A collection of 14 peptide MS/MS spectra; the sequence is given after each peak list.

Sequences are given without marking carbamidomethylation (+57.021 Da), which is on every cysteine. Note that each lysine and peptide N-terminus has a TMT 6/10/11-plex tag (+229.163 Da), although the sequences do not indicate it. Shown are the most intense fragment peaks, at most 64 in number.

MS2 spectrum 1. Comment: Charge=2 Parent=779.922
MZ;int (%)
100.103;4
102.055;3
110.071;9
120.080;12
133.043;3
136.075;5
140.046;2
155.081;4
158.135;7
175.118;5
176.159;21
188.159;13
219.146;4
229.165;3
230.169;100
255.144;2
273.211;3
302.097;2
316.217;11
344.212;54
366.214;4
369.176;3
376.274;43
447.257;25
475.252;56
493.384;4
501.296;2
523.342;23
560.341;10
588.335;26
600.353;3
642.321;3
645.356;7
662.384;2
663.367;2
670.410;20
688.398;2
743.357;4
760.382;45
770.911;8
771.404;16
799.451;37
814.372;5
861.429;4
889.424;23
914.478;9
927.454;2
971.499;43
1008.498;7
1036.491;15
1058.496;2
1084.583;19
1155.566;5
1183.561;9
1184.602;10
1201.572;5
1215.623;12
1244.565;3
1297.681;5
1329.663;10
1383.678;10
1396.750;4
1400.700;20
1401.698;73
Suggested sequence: NMIGDEFFK (99%)
Calculated monoisotopic mass: 1557.8267 Da | Matched intensity: 72% | Precursor neutral mass: 1557.829 Da
Peaks accounted for:
m/z 102.055: immonium E
m/z 120.080: immonium F
m/z 230.169: tag ion
m/z 302.097: int. GDE
m/z 316.217: a1
m/z 344.212: b1
m/z 376.274: y1
m/z 447.257: a2
m/z 475.252: b2
m/z 523.342: y2
m/z 560.341: a3
m/z 588.335: b3
m/z 645.356: b4
m/z 670.410: y3
m/z 743.357: b5-NH3
m/z 760.382: b5
m/z 770.911: precursor-H2O^2
m/z 771.404: precursor-NH3^2
m/z 799.451: y4
m/z 861.429: a6
m/z 889.424: b6
m/z 914.478: y5
m/z 971.499: y6
m/z 1008.498: a7
m/z 1036.491: b7
m/z 1084.583: y7
m/z 1155.566: a8
m/z 1183.561: b8
m/z 1215.623: y8

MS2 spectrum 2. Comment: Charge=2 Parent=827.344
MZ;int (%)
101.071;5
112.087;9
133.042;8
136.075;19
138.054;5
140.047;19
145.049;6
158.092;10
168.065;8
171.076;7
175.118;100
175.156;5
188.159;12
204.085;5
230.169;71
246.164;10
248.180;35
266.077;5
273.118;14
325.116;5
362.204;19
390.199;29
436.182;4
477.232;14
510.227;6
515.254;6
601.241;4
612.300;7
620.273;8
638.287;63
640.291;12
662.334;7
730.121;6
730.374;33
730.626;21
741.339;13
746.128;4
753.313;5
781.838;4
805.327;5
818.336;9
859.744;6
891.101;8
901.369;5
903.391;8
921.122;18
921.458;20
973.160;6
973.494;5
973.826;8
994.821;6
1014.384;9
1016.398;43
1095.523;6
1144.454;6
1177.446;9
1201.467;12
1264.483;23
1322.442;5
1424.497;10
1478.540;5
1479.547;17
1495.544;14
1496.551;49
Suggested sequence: CSYTCDQGYDR (99%)
Calculated monoisotopic mass: 1652.6762 Da | Matched intensity: 59% | Precursor neutral mass: 1652.673 Da
Peaks accounted for:
m/z 101.071: immonium Q
m/z 112.087: immonium R-NH3
m/z 133.042: immonium C(cam)
m/z 136.075: immonium Y
m/z 158.092: y1-NH3
m/z 175.118: y1
m/z 230.169: tag ion
m/z 273.118: y2-NH3
m/z 362.204: a1
m/z 390.199: b1
m/z 436.182: y3-NH3
m/z 477.232: b2
m/z 510.227: y4
m/z 612.300: a3
m/z 620.273: y5-H2O
m/z 638.287: y5
m/z 640.291: b3
m/z 741.339: b4
m/z 753.313: y6
m/z 818.336: precursor-H2O^2
m/z 901.369: b5
m/z 1014.384: y8
m/z 1016.398: b6
m/z 1144.454: b7
m/z 1177.446: y9
m/z 1201.467: b8
m/z 1264.483: y10
m/z 1479.547: b10

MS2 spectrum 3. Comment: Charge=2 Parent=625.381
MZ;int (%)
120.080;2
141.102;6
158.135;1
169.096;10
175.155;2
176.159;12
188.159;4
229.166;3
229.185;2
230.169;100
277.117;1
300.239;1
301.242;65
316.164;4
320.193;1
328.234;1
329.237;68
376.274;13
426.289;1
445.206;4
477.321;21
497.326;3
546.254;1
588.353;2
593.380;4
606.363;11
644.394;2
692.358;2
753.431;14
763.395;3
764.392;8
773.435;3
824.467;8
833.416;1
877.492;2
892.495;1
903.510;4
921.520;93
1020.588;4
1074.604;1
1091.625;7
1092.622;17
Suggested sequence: VPAFETK (99%)
Calculated monoisotopic mass: 1248.7484 Da | Matched intensity: 85% | Precursor neutral mass: 1248.747 Da
Peaks accounted for:
m/z 120.080: immonium F
m/z 141.102: int. PA-CO
m/z 169.096: int. PA
m/z 230.169: tag ion
m/z 277.117: int. FE
m/z 301.242: a1
m/z 316.164: int. PAF
m/z 329.237: b1
m/z 376.274: y1
m/z 426.289: b2
m/z 445.206: int. PAFE
m/z 477.321: y2
m/z 497.326: b3
m/z 546.254: int. PAFET
m/z 588.353: y3-H2O
m/z 606.363: y3
m/z 644.394: b4
m/z 753.431: y4
m/z 773.435: b5
m/z 824.467: y5
m/z 903.510: y6-H2O
m/z 921.520: y6

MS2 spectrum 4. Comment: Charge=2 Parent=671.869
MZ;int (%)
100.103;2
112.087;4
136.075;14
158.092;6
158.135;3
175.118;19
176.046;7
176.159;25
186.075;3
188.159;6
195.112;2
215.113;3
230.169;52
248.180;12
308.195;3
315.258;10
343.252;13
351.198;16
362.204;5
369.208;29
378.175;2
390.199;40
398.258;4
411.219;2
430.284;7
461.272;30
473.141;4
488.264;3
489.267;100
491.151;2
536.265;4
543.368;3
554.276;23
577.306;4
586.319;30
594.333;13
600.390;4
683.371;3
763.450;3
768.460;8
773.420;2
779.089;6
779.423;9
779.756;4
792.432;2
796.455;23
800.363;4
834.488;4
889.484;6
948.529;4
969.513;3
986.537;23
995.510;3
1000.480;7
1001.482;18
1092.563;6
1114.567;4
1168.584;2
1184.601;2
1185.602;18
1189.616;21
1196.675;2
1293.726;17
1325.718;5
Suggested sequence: ISIGYANYGR (90%)
Calculated monoisotopic mass: 1341.7244 Da | Matched intensity: 22% | Precursor neutral mass: 1341.723 Da
Peaks accounted for:
m/z 112.087: immonium R-NH3
m/z 136.075: immonium Y
m/z 158.092: y1-NH3
m/z 175.118: y1
m/z 215.113: y2-NH3
m/z 230.169: tag ion
m/z 315.258: a1
m/z 343.252: b1
m/z 378.175: y3-NH3
m/z 430.284: b2
m/z 543.368: b3
m/z 600.390: b4
m/z 763.450: b5
m/z 800.363: y7
m/z 834.488: b6
m/z 948.529: b7
m/z 1000.480: y9

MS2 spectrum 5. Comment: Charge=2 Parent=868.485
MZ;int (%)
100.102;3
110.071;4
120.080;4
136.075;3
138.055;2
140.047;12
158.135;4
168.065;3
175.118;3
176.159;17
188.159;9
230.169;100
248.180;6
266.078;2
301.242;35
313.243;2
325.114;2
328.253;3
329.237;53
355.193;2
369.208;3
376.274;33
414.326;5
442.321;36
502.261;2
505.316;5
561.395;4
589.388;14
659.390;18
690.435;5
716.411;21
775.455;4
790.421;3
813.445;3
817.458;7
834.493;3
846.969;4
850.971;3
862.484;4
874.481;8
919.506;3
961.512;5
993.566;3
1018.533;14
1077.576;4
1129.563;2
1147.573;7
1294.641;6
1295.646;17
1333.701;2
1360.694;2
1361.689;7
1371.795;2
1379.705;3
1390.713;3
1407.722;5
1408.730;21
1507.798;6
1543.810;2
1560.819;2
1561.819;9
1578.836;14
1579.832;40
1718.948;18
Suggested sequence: VLFEGSGTGPGEK (99%)
Calculated monoisotopic mass: 1734.9558 Da | Matched intensity: 62% | Precursor neutral mass: 1734.955 Da
Peaks accounted for:
m/z 120.080: immonium F
m/z 230.169: tag ion
m/z 301.242: a1
m/z 329.237: b1
m/z 376.274: y1
m/z 414.326: a2
m/z 442.321: b2
m/z 505.316: y2
m/z 561.395: a3
m/z 589.388: b3
m/z 659.390: y4
m/z 716.411: y5
m/z 775.455: b5
m/z 817.458: y6
m/z 834.493: a6
m/z 862.484: b6
m/z 874.481: y7
m/z 919.506: b7
m/z 961.512: y8
m/z 1018.533: y9
m/z 1077.576: b9
m/z 1129.563: y10-H2O
m/z 1147.573: y10
m/z 1294.641: y11
m/z 1360.694: b12
m/z 1407.722: y12

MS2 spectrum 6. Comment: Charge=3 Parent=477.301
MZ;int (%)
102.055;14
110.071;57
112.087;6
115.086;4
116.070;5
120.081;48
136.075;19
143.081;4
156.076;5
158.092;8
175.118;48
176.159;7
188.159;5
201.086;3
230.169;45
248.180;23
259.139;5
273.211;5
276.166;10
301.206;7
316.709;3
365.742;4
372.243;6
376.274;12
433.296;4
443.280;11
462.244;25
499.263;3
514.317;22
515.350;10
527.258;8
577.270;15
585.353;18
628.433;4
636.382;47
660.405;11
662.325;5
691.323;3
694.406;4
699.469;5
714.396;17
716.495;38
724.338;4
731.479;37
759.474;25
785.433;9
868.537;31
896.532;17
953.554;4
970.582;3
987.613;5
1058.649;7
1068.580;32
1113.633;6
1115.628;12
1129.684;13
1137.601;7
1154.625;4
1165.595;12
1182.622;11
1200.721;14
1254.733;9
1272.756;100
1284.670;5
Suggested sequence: AAAAAEALKR (99%)
Calculated monoisotopic mass: 1428.8818 Da | Matched intensity: 31% | Precursor neutral mass: 1428.881 Da
Peaks accounted for:
m/z 102.055: immonium E
m/z 112.087: immonium R-NH3
m/z 158.092: y1-NH3
m/z 175.118: y1
m/z 230.169: tag ion
m/z 273.211: a1
m/z 301.206: b1
m/z 372.243: b2
m/z 443.280: b3
m/z 514.317: b4
m/z 515.350: y2-NH3
m/z 585.353: b5
m/z 628.433: y3-NH3
m/z 699.469: y4-NH3
m/z 714.396: b6
m/z 716.495: y4
m/z 785.433: b7
m/z 970.582: y7-NH3
m/z 987.613: y7
m/z 1058.649: y8
m/z 1129.684: y9

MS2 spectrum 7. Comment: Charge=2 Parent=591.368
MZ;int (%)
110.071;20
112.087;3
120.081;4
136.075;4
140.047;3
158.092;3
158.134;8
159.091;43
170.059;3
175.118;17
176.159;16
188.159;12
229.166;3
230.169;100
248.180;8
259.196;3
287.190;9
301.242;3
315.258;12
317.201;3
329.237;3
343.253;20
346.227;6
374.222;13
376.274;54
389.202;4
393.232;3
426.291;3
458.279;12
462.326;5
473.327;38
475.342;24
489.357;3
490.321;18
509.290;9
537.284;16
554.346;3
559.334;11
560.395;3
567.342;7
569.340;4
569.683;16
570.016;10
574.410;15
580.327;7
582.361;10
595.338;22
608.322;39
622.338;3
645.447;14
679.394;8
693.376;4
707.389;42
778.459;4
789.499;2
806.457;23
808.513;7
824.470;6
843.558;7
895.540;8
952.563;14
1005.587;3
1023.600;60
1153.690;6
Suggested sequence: GSYAVVK (99%)
Calculated monoisotopic mass: 1180.7222 Da | Matched intensity: 48% | Precursor neutral mass: 1180.721 Da
Peaks accounted for:
m/z 136.075: immonium Y
m/z 230.169: tag ion
m/z 259.196: a1
m/z 287.190: b1
m/z 346.227: a2
m/z 374.222: b2
m/z 376.274: y1
m/z 475.342: y2
m/z 509.290: a3
m/z 537.284: b3
m/z 574.410: y3
m/z 580.327: a4
m/z 582.361: precursor-H2O^2
m/z 608.322: b4
m/z 645.447: y4
m/z 679.394: a5
m/z 707.389: b5
m/z 778.459: a6
m/z 806.457: b6
m/z 808.513: y5
m/z 895.540: y6

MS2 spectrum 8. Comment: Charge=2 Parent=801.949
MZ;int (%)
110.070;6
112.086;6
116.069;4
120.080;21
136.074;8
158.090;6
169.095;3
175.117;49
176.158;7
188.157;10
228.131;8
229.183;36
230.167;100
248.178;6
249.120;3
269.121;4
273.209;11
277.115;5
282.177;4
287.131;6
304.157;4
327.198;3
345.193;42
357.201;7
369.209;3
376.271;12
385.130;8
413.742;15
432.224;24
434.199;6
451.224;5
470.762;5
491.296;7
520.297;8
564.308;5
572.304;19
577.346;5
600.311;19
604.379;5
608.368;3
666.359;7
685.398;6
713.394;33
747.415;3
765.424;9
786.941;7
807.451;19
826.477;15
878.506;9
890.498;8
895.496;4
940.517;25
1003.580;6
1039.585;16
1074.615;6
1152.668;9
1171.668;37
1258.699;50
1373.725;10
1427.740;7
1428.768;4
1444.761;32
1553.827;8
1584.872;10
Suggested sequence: DSPALLNVLFER (99%)
Calculated monoisotopic mass: 1601.8980 Da | Matched intensity: 64% | Precursor neutral mass: 1601.883 Da
Peaks accounted for:
m/z 112.086: immonium R-NH3
m/z 120.080: immonium F
m/z 158.090: y1-NH3
m/z 169.095: int. PA
m/z 175.117: y1
m/z 228.131: int. LN
m/z 230.167: tag ion
m/z 249.120: int. FE-CO
m/z 277.115: int. FE
m/z 282.177: int. PAL
m/z 287.131: y2-NH3
m/z 304.157: y2
m/z 327.198: int. LNV
m/z 345.193: b1
m/z 369.209: int. SPAL
m/z 432.224: b2
m/z 434.199: y3-NH3
m/z 451.224: y3
m/z 564.308: y4
m/z 600.311: b4
m/z 608.368: int. PALLNV
m/z 685.398: a5
m/z 713.394: b5
m/z 826.477: b6
m/z 890.498: y7
m/z 940.517: b7
m/z 1003.580: y8
m/z 1039.585: b8
m/z 1074.615: y9
m/z 1152.668: b9
m/z 1171.668: y10
m/z 1258.699: y11
m/z 1428.768: b11

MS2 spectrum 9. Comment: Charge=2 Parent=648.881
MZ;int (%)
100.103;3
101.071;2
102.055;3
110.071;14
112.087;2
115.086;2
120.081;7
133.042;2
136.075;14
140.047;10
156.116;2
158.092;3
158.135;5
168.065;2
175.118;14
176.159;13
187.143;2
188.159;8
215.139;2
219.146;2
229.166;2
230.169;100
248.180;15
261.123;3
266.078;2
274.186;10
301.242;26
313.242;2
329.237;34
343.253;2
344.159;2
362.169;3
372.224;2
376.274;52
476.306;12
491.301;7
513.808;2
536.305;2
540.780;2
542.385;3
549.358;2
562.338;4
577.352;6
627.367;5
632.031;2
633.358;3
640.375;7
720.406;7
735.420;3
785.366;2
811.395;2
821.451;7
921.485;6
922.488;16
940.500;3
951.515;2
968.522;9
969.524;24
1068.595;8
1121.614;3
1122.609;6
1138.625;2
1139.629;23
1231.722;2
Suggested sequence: VFTASADK (98%)
Calculated monoisotopic mass: 1295.7491 Da | Matched intensity: 51% | Precursor neutral mass: 1295.747 Da
Peaks accounted for:
m/z 120.081: immonium F
m/z 230.169: tag ion
m/z 301.242: a1
m/z 329.237: b1
m/z 376.274: y1
m/z 476.306: b2
m/z 491.301: y2
m/z 549.358: a3
m/z 562.338: y3
m/z 577.352: b3
m/z 720.406: y5
m/z 735.420: b5
m/z 821.451: y6
m/z 921.485: b7
m/z 968.522: y7

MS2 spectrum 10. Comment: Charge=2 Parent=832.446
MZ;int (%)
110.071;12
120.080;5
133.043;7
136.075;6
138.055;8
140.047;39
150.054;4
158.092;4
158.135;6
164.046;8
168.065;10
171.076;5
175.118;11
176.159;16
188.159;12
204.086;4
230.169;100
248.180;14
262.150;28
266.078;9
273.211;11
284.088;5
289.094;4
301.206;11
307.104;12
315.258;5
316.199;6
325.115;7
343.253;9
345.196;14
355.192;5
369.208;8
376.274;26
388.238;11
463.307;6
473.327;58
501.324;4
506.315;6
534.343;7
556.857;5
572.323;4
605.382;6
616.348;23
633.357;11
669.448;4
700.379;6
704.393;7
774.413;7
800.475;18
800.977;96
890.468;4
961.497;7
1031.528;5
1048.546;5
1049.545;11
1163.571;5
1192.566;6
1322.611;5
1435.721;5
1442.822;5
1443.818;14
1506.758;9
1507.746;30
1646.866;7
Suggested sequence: ASLDGTWACPK (99%)
Calculated monoisotopic mass: 1662.8805 Da | Matched intensity: 35% | Precursor neutral mass: 1662.877 Da
Peaks accounted for:
m/z 133.043: immonium C(cam)
m/z 230.169: tag ion
m/z 273.211: a1
m/z 301.206: b1
m/z 376.274: y1
m/z 388.238: b2
m/z 473.327: y2
m/z 501.324: b3
m/z 616.348: b4
m/z 633.357: y3
m/z 704.393: y4
m/z 774.413: b6
m/z 890.468: y5
m/z 1031.528: b8
m/z 1048.546: y7
m/z 1163.571: y8

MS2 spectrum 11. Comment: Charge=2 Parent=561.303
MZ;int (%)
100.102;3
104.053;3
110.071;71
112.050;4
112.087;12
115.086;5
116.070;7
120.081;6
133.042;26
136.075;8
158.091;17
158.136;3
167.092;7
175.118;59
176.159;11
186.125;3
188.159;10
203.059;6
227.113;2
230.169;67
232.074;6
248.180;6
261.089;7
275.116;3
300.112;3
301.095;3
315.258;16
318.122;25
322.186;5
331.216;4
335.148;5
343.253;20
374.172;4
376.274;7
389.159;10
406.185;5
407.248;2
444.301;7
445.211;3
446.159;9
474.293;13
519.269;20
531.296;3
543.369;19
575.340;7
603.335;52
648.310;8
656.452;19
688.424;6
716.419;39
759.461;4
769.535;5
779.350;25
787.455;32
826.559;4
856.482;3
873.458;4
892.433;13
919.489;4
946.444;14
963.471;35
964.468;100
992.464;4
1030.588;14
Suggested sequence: LMELACR (99%)
Calculated monoisotopic mass: 1120.5936 Da | Matched intensity: 52% | Precursor neutral mass: 1120.591 Da
Peaks accounted for:
m/z 104.053: immonium M
m/z 112.087: immonium R-NH3
m/z 133.042: immonium C(cam)
m/z 158.091: y1-NH3
m/z 175.118: y1
m/z 230.169: tag ion
m/z 315.258: a1
m/z 318.122: y2-NH3
m/z 335.148: y2
m/z 343.253: b1
m/z 374.172: int. MEL
m/z 389.159: y3-NH3
m/z 406.185: y3
m/z 445.211: int. MELA
m/z 474.293: b2
m/z 519.269: y4
m/z 575.340: a3
m/z 603.335: b3
m/z 648.310: y5
m/z 688.424: a4
m/z 716.419: b4
m/z 759.461: a5
m/z 779.350: y6
m/z 787.455: b5

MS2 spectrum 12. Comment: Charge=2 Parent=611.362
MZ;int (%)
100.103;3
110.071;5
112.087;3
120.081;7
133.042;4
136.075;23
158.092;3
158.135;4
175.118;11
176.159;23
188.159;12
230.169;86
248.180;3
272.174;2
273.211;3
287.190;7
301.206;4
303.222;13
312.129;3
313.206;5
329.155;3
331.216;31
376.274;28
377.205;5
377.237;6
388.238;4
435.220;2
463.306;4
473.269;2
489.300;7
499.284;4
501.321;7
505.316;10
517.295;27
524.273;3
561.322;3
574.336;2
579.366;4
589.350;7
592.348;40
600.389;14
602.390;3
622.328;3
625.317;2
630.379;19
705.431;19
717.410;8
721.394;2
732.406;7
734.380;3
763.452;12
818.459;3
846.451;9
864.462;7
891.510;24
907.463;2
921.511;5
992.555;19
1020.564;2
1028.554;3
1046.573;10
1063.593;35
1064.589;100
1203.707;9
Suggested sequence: ASLVYIGNR (90%)
Calculated monoisotopic mass: 1220.7080 Da | Matched intensity: 25% | Precursor neutral mass: 1220.709 Da
Peaks accounted for:
m/z 112.087: immonium R-NH3
m/z 136.075: immonium Y
m/z 158.092: y1-NH3
m/z 175.118: y1
m/z 230.169: tag ion
m/z 273.211: a1
m/z 301.206: b1
m/z 329.155: y3-NH3
m/z 388.238: b2
m/z 501.321: b3
m/z 600.389: b4
m/z 622.328: y5
m/z 721.394: y6
m/z 763.452: b5
m/z 921.511: y8

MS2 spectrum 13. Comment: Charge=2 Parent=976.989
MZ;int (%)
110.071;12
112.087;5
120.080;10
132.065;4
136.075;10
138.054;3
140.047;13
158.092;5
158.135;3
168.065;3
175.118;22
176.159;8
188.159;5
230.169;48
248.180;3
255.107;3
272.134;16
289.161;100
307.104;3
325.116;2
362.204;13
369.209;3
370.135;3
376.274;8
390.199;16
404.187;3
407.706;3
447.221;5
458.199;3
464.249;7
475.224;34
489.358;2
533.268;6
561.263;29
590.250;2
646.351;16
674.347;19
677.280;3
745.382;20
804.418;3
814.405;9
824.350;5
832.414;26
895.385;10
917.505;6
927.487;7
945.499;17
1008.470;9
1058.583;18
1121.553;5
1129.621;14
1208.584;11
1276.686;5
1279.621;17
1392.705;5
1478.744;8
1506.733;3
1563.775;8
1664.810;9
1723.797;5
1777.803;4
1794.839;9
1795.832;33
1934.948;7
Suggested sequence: CGNIASILAFSDADNR (99%)
Calculated monoisotopic mass: 1951.9625 Da | Matched intensity: 78% | Precursor neutral mass: 1951.963 Da
Peaks accounted for:
m/z 112.087: immonium R-NH3
m/z 120.080: immonium F
m/z 158.092: y1-NH3
m/z 175.118: y1
m/z 230.169: tag ion
m/z 272.134: y2-NH3
m/z 289.161: y2
m/z 362.204: a1
m/z 390.199: b1
m/z 404.187: y3
m/z 447.221: b2
m/z 458.199: y4-NH3
m/z 475.224: y4
m/z 533.268: a3
m/z 561.263: b3
m/z 590.250: y5
m/z 646.351: a4
m/z 674.347: b4
m/z 677.280: y6
m/z 745.382: b5
m/z 804.418: a6
m/z 814.405: b6-H2O
m/z 824.350: y7
m/z 832.414: b6
m/z 895.385: y8
m/z 917.505: a7
m/z 927.487: b7-H2O
m/z 945.499: b7
m/z 1008.470: y9
m/z 1058.583: b8
m/z 1121.553: y10
m/z 1129.621: b9
m/z 1208.584: y11
m/z 1276.686: b10
m/z 1279.621: y12
m/z 1392.705: y13
m/z 1478.744: b12
m/z 1563.775: y15
m/z 1664.810: b14

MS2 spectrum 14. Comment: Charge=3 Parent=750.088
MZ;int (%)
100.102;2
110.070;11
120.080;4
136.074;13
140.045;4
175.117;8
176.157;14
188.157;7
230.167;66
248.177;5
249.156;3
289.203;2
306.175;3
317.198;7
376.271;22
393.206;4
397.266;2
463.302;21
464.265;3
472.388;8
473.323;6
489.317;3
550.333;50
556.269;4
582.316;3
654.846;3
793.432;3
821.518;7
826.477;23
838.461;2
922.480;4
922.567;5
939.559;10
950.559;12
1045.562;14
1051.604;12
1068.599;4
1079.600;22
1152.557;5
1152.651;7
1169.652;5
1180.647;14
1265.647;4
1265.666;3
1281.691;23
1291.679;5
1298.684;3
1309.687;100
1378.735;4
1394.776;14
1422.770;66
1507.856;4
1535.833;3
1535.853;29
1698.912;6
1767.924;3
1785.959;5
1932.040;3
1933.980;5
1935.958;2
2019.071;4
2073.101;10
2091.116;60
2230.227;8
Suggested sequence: SFKEETELLYSSK (99%)
Calculated monoisotopic mass: 2247.2607 Da | Matched intensity: 72% | Precursor neutral mass: 2247.242 Da
Peaks accounted for:
m/z 120.080: immonium F
m/z 136.074: immonium Y
m/z 230.167: tag ion
m/z 289.203: a1
m/z 317.198: b1
m/z 376.271: y1
m/z 463.302: y2
m/z 464.265: b2
m/z 550.333: y3
m/z 582.316: b6-NH3^2
m/z 821.518: b3
m/z 826.477: y5
m/z 922.567: a4
m/z 939.559: y6
m/z 950.559: b4
m/z 1051.604: a5
m/z 1068.599: y7
m/z 1079.600: b5
m/z 1152.651: a6
m/z 1169.652: y8
m/z 1180.647: b6
m/z 1281.691: a7
m/z 1291.679: b7-H2O
m/z 1298.684: y9
m/z 1309.687: b7
m/z 1394.776: a8
m/z 1422.770: b8
m/z 1507.856: a9
m/z 1535.853: b9
m/z 1698.912: b10
m/z 1767.924: b11-H2O
m/z 1785.959: b11
m/z 1932.040: y12

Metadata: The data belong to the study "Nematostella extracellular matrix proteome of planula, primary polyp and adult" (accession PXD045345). The sample was taken from Nematostella vectensis. Peptides were generated by digestion with trypsin. Instrument | Q Exactive.